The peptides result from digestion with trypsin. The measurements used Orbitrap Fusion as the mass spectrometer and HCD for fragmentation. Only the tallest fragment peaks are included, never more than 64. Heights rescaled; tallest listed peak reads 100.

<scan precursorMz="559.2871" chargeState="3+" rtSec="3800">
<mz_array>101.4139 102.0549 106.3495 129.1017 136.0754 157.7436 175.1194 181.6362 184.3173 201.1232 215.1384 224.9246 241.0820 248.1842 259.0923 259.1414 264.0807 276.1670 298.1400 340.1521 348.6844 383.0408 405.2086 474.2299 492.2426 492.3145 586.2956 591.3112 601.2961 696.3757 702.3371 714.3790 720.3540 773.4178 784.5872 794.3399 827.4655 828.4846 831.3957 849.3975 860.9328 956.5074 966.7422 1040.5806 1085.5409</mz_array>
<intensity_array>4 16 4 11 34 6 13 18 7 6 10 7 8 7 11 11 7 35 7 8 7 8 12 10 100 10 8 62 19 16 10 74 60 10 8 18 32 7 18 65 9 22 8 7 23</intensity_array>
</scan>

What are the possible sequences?
KQQESLLEEVSETR
Assignment confidence: very strong
Alternative assignments: none found

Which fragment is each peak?
102.0549 [E immonium], 175.1194 [y1], 201.1232 [internal-SL], 241.0820 [internal-EE-H2O], 259.0923 [internal-EE], 259.1414 [y2-NH3], 276.1670 [y2], 348.6844 [b6-H2O++], 405.2086 [y3], 474.2299 [y4-H2O], 492.2426 [y4], 591.3112 [y5], 601.2961 [b5], 696.3757 [b6-H2O], 702.3371 [y6-H2O], 714.3790 [b6], 720.3540 [y6], 827.4655 [b7], 849.3975 [y7], 956.5074 [b8], 1085.5409 [b9]

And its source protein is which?
UPF0496 protein At3g28270 (At3g28270, Q9LHD9), residues 182 to 195.

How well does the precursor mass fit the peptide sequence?
The theoretical value, m/z 559.2881, yields a relative error of -1.8 ppm.

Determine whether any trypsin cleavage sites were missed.
missed=1; after K1.

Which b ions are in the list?
b5, b6, b7, b8 and b9.